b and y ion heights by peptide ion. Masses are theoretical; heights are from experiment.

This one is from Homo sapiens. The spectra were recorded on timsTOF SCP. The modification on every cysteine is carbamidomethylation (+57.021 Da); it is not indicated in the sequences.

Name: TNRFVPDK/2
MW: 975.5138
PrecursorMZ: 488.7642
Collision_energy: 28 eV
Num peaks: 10
262.140 534 y2
359.193 999 y3
372.199 460 b3
458.261 341 y4
519.267 309 b4
605.329 226 y5
618.336 599 b5
715.389 262 b6
761.430 341 y6
830.416 299 b7

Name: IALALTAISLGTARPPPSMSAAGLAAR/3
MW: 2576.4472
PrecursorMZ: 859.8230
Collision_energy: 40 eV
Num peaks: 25
298.213 326 b3
369.250 999 b4
482.334 745 b5
558.336 241 y6
564.795 279 y12++
583.381 309 b6
613.322 703 y13++
654.419 517 b7
691.372 381 y14++
716.405 38 y8
726.891 478 y15++
767.503 165 b8
777.414 444 y16++
805.925 893 y17++
854.535 182 b9
862.467 411 y18++
905.983 453 y19++
934.477 195 y10
962.525 699 y20++
998.044 271 y21++
1031.530 165 y11
1048.568 936 y22++
1105.110 453 y23++
1140.628 385 y24++
1225.636 284 y13

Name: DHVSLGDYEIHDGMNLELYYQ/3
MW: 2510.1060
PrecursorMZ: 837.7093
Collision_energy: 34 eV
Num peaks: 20
310.140 799 y2
352.162 432 b3
439.194 483 b4
473.203 999 y3
552.278 406 b5
565.262 522 b10++
586.287 574 y4
609.299 599 b6
715.330 445 y5
724.326 174 b7
785.336 683 b14++
828.414 271 y6
842.357 612 b15++
898.899 574 b16++
963.420 644 b17++
980.425 496 y16++
1016.432 593 b9
1019.962 799 b18++
1101.494 297 b19++
1183.026 354 b20++

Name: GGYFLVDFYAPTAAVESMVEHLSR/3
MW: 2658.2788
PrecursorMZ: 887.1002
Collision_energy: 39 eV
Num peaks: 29
262.151 539 y2
278.114 460 b3
425.182 999 b4
436.226 330 y7++
512.294 321 y4
538.266 711 b5
629.316 325 y11++
637.334 953 b6
641.337 107 y5
715.359 516 y13++
740.405 409 y6
752.361 344 b7
763.885 813 y14++
799.404 520 y15++
871.445 349 y7
880.935 195 y16++
899.430 228 b8
954.470 567 y17++
958.477 349 y8
1011.983 321 y18++
1061.517 404 y19++
1062.493 293 b9
1087.520 297 y9
1118.059 460 y20++
1133.530 311 b10
1186.589 88 y10
1257.626 349 y11
1429.710 65 y13
1526.763 205 y14

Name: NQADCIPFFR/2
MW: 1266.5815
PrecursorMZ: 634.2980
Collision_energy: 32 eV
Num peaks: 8
429.173 999 b4
469.256 496 y3
566.309 747 y4
589.203 782 b5
679.393 265 y5
839.423 636 y6
954.450 440 y7
1025.487 182 y8

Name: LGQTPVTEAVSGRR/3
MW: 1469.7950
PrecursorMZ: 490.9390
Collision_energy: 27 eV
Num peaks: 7
400.219 557 b4
438.238 885 y8++
475.274 537 y4
536.299 999 y10++
586.823 483 y11++
650.852 603 y12++
679.363 912 y13++

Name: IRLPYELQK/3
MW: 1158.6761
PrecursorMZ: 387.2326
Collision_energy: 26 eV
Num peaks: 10
270.192 525 b2
275.171 554 y2
383.277 759 b3
386.721 999 b6++
388.255 496 y3
480.329 882 b4
517.298 219 y4
643.393 955 b5
680.361 510 y5
772.435 365 b6